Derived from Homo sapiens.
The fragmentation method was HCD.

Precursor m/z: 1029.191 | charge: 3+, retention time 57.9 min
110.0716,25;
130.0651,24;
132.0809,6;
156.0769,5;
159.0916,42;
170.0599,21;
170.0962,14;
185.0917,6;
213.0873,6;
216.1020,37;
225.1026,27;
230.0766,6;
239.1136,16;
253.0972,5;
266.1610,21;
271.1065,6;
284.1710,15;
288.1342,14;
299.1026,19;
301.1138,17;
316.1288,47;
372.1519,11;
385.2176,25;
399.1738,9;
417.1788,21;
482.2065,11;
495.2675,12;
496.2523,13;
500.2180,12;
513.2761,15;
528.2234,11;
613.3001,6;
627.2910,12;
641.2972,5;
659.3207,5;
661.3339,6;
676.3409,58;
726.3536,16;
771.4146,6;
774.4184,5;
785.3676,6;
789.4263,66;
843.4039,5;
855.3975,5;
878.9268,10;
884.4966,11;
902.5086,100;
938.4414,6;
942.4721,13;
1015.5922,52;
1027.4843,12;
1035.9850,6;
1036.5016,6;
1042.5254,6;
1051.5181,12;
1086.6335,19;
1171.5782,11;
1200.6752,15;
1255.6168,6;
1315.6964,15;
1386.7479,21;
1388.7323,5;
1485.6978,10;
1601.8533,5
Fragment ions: 284.17 -> y2 +HK; 385.22 -> y3 +T; 513.28 -> y4 +Q; 676.34 -> y5 +Y; 789.43 -> y6 +I; 902.51 -> y7 +I; 1015.59 -> y8 +I; 1086.63 -> y9 +A; 1200.68 -> y10 +N; 1315.70 -> y11 +D; 1386.75 -> y12 +A; 316.13 -> b2 +WE; 417.18 -> b3 +T; 1485.70 -> b12; 1035.99 -> b18²⁺; 266.16 -> y2-H2O; 495.27 -> y4-H2O; 496.25 -> y4-NH3; 659.32 -> y5-NH3; 771.41 -> y6-H2O; 884.50 -> y7-H2O; 500.22 -> b4-H2O; 613.30 -> b5-H2O; 785.37 -> b13-NH3²⁺; 1027.48 -> b18-NH3²⁺; 288.13 -> a2; 230.08 -> int(DN); 239.11 -> int(TH); 301.11 -> int(ADN); 372.15 -> int(ADNA); 399.17 -> int(NFH); 528.22 -> int(ENFH); 110.07 -> imm H; 159.09 -> imm W
Match: WETTIENFHVVETLADNAIIIYQTHK, probability 99%
Mods: none; Matched intensity: 70%; Organism: Homo sapiens; Precursor neutral mass: 3084.551 Da